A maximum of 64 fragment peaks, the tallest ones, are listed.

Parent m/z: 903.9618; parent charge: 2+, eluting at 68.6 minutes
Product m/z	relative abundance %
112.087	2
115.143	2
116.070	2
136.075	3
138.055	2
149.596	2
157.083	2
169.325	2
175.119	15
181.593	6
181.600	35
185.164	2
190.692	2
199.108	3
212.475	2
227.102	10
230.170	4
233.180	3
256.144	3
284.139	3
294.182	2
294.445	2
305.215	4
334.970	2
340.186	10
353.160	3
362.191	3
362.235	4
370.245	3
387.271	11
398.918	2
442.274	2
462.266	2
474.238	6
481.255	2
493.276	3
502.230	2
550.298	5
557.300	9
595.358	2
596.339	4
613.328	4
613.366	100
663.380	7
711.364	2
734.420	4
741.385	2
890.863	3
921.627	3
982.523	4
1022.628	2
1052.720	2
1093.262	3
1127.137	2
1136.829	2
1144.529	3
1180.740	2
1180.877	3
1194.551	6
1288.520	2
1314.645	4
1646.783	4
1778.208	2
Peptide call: (+304.21)-GMGLAC(+57.02)GQDPELVR
Confidence: high
Mods: a TMTpro tag on the N-terminus and carbamidomethylation on C6 | Elemental formula: C69[13C]7H128N20[15N]2O24S2 | Calculated mass: 1805.9089 Da | Matched intensity: 56% | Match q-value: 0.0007 | Protein's organism: Mus musculus | Precursor neutral mass: 1805.909 Da | Residues the ladder does not order: C6-D9, P10-E11, L12-V13
Fragment annotation:
m/z 613.37: y5+
m/z 175.12: y1+
m/z 387.27: y3+
m/z 340.19: PEL internal
m/z 227.10: PE internal
m/z 663.38: b4+
m/z 1194.55: b9+
m/z 550.30: b3+
m/z 596.34: y5-NH3+
m/z 362.24: b1+
m/z 734.42: b5+
m/z 305.22: tag ion
m/z 1314.65: y12+
m/z 199.11: PE-CO internal
m/z 370.25: y3-NH3+
m/z 493.28: b2+
m/z 711.36: y6-NH3+
m/z 595.36: y5-H2O+
m/z 112.09: Imm-R-NH3

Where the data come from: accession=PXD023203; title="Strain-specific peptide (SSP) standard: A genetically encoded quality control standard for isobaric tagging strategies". Origin (species): Mus musculus. Conditions of this sample: material: liver; mixed channels: liver from 8 mouse strains (129S1/SvImJ, A/J, C57BL/6J, CAST/EiJ, NOD/ShiLtJ, NZO/HlLtJ, PWK/PhJ, WSB/EiJ). Proteins were cut into peptides with trypsin. Mass spectrometer Orbitrap Eclipse, fragmentation HCD.